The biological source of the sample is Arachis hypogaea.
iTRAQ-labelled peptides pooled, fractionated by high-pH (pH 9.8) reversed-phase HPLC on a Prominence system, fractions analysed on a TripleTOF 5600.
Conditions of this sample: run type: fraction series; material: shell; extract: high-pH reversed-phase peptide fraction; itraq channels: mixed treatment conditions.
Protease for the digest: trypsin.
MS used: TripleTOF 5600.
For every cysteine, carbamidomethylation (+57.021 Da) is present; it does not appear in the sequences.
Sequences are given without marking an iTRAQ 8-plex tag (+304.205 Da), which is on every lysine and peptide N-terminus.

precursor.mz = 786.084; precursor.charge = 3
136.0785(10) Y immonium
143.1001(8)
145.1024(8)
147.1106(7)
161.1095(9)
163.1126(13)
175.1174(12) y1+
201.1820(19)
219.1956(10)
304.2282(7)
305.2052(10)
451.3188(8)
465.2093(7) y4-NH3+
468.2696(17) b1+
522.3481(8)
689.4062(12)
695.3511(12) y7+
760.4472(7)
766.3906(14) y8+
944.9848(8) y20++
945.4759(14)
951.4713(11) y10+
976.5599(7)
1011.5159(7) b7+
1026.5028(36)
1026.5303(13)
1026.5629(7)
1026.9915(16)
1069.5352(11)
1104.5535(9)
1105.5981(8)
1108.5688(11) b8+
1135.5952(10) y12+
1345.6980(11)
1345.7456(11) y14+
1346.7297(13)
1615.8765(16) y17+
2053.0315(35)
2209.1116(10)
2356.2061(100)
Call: YGSEGGRPLALGQAGGVGYSR (90%)
Modified residues: only the fixed ones; Molecular formula: C95[13C]7H162N31[15N]O32; Monoisotopic mass: 2355.2238 Da; Matched intensity: 26%; Cleavages seen: 9 of 20; Organism: Arachis hypogaea; Neutral mass: 2355.230 Da; Order taken from the database: G2-E4, G5-R7, A10-L11, G12-Q13, G15-S20